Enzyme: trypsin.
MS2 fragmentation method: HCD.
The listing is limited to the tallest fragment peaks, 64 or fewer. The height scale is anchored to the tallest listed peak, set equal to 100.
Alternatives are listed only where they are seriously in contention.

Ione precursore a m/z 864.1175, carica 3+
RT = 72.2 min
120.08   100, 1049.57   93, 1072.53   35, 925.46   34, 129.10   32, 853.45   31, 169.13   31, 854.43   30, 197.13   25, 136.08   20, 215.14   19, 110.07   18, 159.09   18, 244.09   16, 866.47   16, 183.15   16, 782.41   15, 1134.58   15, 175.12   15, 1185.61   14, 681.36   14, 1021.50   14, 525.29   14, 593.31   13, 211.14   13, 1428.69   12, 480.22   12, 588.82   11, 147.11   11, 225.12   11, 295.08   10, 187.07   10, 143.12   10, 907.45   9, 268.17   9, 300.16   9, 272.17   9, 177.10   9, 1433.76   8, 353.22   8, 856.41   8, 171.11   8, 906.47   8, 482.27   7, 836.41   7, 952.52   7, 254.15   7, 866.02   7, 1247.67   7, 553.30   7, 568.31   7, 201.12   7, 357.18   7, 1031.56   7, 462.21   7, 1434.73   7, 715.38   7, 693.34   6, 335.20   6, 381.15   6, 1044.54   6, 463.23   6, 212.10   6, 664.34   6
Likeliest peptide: EHNVLGGFAFIGEGIPVATGAAFTSK [confident, 99%]
Elemental formula: C119H180N30O35; Calculated mass: 2589.3227 Da; Error: +3.1 ppm; Share of listed intensity explained: 72%; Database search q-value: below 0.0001; Observed mass: 2589.331 Da
Peaks accounted for: y1+ at 147.11 | y3+ at 335.20 | y4+ at 482.27 | y5+ at 553.30 | y7+ at 681.36 | y8+ at 782.41 | y9+ at 853.45 | y10+ at 952.52 | y11+ at 1049.57 | y11++ at 525.29 | b3+ at 381.15 | b4+ at 480.22 | b5+ at 593.31 | b9+ at 925.46 | b9++ at 463.23 | b10+ at 1072.53 | b11+ at 1185.61 | b14+ at 1428.69 | y1-H2O+ at 129.10 | y3-H2O++ at 159.09 | y7-NH3+ at 664.34 | y11-H2O+ at 1031.56 | b4-H2O+ at 462.21 | b8-H2O+ at 836.41 | b9-H2O+ at 907.45 | int LG-CO at 143.12 | int PV-CO at 169.13 | int LG at 171.11 | int IP-CO at 183.15 | int GE at 187.07 | int PV at 197.13 | int IP at 211.14 | int GEG at 244.09 | int GIP at 268.17 | int IGE at 300.16 | int IGEG at 357.18 | imm H at 110.07 | imm F at 120.08
Probably mixed in: M(+15.99)M(+15.99)WLIDELGVEGFR, charge 2, m/z 864.41; its peaks: y1+ at 175.12 | b2+ at 295.08 | y8+ at 906.47 | y9+ at 1021.50 | y10+ at 1134.58 | y11+ at 1247.67